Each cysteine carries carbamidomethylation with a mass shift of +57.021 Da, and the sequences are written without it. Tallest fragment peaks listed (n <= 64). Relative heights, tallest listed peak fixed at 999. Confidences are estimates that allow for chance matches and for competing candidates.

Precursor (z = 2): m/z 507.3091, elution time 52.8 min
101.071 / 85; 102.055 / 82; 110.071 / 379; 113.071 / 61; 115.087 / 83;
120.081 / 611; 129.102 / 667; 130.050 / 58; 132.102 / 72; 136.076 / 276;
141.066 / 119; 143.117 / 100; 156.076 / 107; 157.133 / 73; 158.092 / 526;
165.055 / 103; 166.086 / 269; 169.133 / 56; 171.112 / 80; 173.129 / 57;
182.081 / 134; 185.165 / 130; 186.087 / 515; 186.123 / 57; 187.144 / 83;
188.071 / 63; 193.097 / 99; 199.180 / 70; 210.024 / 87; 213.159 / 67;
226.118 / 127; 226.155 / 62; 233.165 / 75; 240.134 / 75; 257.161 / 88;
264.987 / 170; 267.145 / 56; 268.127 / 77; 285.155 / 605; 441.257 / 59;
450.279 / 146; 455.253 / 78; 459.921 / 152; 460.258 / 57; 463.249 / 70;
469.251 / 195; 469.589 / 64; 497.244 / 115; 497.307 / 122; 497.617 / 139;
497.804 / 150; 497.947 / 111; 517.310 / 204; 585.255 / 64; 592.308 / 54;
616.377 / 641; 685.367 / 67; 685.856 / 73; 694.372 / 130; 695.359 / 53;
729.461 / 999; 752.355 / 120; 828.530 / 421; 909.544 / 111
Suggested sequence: NAVIVQRLT
How sure: almost certain, 99%
Modified residues: none
Formula: C44H80N14O13
Mass error: +0.7 ppm
Matched intensity: 44%
Species: Homo sapiens
Neutral mass: 1012.604 Da
Order not fixed by the main ion series: N1-A2, Q6-T9
Marked peaks:
m/z 517.310: y4
m/z 616.377: y5
m/z 729.461: y6
m/z 828.530: y7
m/z 186.087: b2
m/z 285.155: b3
m/z 497.307: b5
m/z 102.055: y1-18
m/z 267.145: b3-18
m/z 268.127: b3-17
m/z 158.092: a2
m/z 257.161: a3
m/z 143.117: AV-28 internal
m/z 171.112: AV internal
m/z 185.165: VI-28 internal
m/z 213.159: VI internal
m/z 101.071: imm Q

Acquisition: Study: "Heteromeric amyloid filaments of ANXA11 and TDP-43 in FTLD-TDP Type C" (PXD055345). Origin (species): Homo sapiens. Sample conditions: material: prefrontal cortex, sarkosyl-insoluble filament extract; clinical group: FTLD-TDP type C; extract: sarkosyl-insoluble, chymotrypsin digest; fraction: 4. Digested with chymotrypsin. Acquisition details: instrument Q Exactive Plus, fragmentation HCD.